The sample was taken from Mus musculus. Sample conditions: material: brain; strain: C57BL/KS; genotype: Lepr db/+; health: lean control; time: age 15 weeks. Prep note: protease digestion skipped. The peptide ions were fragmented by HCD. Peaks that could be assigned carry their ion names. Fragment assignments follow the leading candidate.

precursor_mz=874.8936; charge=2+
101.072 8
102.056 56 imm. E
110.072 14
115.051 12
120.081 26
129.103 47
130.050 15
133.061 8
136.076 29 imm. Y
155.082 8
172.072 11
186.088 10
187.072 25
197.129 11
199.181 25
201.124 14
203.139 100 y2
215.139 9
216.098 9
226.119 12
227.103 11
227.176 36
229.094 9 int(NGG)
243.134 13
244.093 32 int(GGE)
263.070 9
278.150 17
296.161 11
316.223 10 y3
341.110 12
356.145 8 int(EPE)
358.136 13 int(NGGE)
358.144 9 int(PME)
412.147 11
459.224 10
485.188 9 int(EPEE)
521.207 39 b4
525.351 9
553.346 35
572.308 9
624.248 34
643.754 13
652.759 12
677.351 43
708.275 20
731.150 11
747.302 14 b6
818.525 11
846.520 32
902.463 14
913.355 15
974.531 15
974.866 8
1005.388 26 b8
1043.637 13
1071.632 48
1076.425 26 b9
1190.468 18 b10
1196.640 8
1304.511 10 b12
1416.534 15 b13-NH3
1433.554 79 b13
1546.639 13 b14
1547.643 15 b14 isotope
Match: YPMEPEEEANGGEILA, confident
Modifications: none; Theoretical neutral mass: 1747.7611 Da; Bonds covered: 8 of 15; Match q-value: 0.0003; Measured neutral mass: 1747.773 Da; Stretches of unproven order: Y1-E4, P5-E6, L15-A16